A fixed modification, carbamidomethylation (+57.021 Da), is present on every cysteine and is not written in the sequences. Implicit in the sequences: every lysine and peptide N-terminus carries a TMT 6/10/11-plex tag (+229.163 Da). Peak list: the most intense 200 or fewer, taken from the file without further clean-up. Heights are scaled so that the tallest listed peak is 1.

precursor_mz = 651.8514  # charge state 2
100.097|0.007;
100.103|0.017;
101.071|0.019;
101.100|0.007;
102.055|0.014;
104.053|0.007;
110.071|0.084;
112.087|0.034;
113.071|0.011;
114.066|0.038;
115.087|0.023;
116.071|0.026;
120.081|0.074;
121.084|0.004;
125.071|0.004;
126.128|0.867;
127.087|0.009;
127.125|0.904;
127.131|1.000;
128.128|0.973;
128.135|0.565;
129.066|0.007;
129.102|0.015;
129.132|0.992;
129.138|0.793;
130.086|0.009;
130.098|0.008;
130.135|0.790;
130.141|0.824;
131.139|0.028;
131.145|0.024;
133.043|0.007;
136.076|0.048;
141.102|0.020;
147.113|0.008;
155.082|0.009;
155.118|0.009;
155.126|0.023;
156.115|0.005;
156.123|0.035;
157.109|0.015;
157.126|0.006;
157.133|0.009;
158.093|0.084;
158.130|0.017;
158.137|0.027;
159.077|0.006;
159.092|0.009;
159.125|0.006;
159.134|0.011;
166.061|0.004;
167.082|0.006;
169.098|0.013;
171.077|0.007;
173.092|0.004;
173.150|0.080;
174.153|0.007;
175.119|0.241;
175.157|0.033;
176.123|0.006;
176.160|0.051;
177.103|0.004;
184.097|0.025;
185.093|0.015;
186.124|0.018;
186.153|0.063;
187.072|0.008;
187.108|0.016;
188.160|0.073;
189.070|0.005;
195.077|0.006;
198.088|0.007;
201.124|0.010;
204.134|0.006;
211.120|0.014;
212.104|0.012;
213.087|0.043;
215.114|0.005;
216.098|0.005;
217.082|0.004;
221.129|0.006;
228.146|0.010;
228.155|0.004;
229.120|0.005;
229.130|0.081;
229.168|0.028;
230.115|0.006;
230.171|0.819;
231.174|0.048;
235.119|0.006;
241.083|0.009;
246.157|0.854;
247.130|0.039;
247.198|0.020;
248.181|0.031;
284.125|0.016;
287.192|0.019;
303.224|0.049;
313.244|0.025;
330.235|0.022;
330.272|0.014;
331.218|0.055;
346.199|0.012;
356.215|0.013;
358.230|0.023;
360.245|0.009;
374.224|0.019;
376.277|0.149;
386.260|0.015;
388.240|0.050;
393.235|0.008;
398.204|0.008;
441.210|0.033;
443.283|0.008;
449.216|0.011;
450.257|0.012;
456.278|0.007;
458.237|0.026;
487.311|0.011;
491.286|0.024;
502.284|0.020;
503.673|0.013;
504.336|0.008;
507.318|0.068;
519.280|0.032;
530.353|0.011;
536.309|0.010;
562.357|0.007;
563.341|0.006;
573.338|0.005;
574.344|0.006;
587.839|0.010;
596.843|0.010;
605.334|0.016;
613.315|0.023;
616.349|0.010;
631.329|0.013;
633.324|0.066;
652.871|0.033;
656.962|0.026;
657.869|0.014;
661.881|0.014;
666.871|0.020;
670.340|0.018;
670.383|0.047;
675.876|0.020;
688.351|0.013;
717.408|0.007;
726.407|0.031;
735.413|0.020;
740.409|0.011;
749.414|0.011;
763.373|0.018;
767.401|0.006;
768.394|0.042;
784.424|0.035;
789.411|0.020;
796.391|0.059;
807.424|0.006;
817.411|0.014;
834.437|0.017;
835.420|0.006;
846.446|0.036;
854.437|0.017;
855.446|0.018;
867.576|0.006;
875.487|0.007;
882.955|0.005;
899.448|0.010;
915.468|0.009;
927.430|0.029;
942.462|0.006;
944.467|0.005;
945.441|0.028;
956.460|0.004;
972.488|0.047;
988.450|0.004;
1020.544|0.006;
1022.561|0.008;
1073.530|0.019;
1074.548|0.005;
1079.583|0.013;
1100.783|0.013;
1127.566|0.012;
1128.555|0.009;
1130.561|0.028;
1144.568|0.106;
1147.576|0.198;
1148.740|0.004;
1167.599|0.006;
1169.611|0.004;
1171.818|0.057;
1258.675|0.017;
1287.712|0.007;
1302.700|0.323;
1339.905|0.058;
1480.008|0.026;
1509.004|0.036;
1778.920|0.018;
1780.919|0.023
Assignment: TGMNYMK (confidence 90%)
PTMs: only the fixed ones; Formula: C51[13C]8H97N11[15N]2O15S2; Error: +0.4 ppm; Matched intensity: 70%; Bonds covered: 6 of 6; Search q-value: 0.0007; From protein: Cohesin subunit SA-1 (STAG1, Q8WVM7); Position in protein: 1171-1177; Residues whose order the peaks leave open: none
Ions assigned: imm(M) (104.05); reporter (126.13); reporter (127.13); reporter (127.13); reporter (128.13); reporter (128.14); reporter (129.13); reporter (129.14); reporter (130.14); reporter (130.14); reporter (131.14); reporter (131.15); imm(Y) (136.08); tag ion (230.17); tag ion M+1 (231.17); a1 (303.22); b1 (331.22); a2 (360.25); y1 (376.28); b2 (388.24); y5^2 (458.24); a3 (491.29); y2 (507.32); b3 (519.28); b4 (633.32); y3 (670.38); y4-17 (767.40); a5 (768.39); y4 (784.42); b5 (796.39); y5 (915.47); b6 (927.43); y6 (972.49); precursor (1302.70)

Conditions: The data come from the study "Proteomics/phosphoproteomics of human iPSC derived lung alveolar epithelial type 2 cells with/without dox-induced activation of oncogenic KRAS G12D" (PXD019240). This sample is of Homo sapiens origin. Experimental condition: strain: iPSC line with NKX2-1 GFP and SFTPC tdTomato reporters; material: iPSC-derived alveolar epithelial type 2 cells; genotype: doxycycline-inducible KRAS G12D in AAVS1; extract: whole proteome; tmt mix: doxycycline vs vehicle. Proteins were proteolysed with trypsin. Instrument used: Q Exactive HF-X. Fragment m/z values are singly charged equivalents where a charge could be assigned, and as recorded otherwise.